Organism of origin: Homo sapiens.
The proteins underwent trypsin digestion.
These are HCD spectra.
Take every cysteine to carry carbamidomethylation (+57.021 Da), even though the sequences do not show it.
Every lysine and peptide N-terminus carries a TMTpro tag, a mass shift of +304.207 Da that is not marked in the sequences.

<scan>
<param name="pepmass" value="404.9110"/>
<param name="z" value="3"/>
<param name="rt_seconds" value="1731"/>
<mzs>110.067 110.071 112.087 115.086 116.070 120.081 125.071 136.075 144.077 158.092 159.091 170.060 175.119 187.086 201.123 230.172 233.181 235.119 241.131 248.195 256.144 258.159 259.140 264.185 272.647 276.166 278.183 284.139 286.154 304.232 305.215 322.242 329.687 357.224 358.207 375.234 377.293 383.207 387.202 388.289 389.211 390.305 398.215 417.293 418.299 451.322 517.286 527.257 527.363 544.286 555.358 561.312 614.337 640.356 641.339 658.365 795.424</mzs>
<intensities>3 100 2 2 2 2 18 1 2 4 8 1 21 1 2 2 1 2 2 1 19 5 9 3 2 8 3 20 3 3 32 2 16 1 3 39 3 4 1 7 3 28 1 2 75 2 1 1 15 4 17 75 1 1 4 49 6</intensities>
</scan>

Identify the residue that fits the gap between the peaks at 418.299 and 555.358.
The spacing comes out at 137.059. That corresponds to histidine (H), residue mass 137.059.

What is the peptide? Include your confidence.
LHPWVTR - 99%

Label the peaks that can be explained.
imm H 110.071, imm R-NH3 112.087, y1-NH3 158.092, imm W 159.091, y1 175.119, int(VT) 201.123, int(HP) 235.119, int(PW-CO) 256.144, int(WV-CO) 258.159, y2-NH3 259.140, y4-NH3++ 272.647, y2 276.166, b2++ 278.183, int(PW) 284.139, int(WV) 286.154, intact tag 305.215, y5++ 329.687, y3-H2O 357.224, y3-NH3 358.207, y3 375.234, int(PWV) 383.207, int(WVT) 387.202, y6-H2O++ 389.211, a1 390.305, y6++ 398.215, b1 418.299, a2 527.363, y4-NH3 544.286, b2 555.358, y4 561.312, y5-H2O 640.356, y5-NH3 641.339, y5 658.365, y6 795.424

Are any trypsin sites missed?
No site was missed.

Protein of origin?
Calcium/calmodulin-dependent protein kinase kinase 2 (CAMKK2, Q96RR4), residues 442 to 448.